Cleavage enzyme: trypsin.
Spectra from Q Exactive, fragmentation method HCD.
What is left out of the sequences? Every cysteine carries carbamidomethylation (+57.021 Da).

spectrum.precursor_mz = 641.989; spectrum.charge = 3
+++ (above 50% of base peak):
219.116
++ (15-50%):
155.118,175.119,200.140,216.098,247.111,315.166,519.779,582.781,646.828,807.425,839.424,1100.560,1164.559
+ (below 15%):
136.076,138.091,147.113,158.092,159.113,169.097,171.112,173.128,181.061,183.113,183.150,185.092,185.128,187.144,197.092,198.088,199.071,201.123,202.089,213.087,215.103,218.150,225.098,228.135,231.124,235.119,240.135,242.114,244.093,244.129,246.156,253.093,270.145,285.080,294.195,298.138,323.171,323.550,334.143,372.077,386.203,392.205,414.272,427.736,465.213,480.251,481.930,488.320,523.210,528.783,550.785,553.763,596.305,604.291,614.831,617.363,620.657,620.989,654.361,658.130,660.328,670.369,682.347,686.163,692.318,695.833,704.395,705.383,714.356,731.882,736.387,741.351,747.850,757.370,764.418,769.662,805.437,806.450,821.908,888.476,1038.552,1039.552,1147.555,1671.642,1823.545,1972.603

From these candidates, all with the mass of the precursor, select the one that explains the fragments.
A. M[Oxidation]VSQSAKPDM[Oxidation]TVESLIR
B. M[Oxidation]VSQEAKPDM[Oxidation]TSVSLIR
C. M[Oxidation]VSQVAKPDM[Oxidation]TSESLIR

Candidate C.

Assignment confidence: 99%
Interpreted peaks: y1 = 175.12, y4 = 488.32, y5 = 617.36, y6 = 704.40, y7 = 805.44, y10 = 1164.56, y10^2 = 582.78, y11^2 = 646.83, y12^2 = 682.35, y13^2 = 731.88, y15^2 = 839.42, b2 = 247.11, b3 = 334.14, y1-NH3 = 158.09, y8-CH4SO = 888.48, y10-CH4SO = 1100.56, y10-CH4SO^2 = 550.79, y11-CH4SO^2 = 614.83, y15-CH4SO^2 = 807.43, b2-CH4SO = 183.11, b3-CH4SO = 270.15, a2 = 219.12, precursor-CH4SO^3 = 620.66, internal-VSQ = 315.17, internal-SQVA = 386.20, precursor-CH4SO^3 13C = 620.99